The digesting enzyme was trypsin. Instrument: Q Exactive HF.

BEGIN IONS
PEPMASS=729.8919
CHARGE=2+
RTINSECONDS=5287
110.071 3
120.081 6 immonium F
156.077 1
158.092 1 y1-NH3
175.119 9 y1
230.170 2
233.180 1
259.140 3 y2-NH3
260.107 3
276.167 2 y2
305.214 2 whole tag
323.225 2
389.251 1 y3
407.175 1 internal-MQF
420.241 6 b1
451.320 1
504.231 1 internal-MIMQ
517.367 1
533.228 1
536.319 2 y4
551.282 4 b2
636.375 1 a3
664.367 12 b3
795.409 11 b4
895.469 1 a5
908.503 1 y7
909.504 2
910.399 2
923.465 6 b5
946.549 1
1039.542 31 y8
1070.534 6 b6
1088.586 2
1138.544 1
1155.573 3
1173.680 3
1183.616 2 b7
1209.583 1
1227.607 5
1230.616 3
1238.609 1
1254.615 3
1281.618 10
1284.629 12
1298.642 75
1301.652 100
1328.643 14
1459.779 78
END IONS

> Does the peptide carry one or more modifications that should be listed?
Yes, it carries a TMTpro tag on the N-terminus.

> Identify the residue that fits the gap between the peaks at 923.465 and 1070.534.
Peak-to-peak difference 147.069; matches phenylalanine (F), residue mass 147.068.

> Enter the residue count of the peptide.
9 residues long.

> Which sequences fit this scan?
(tmtpro)-DMIMQFITR
Estimated confidence: 0.99
Lower-ranked matches: none close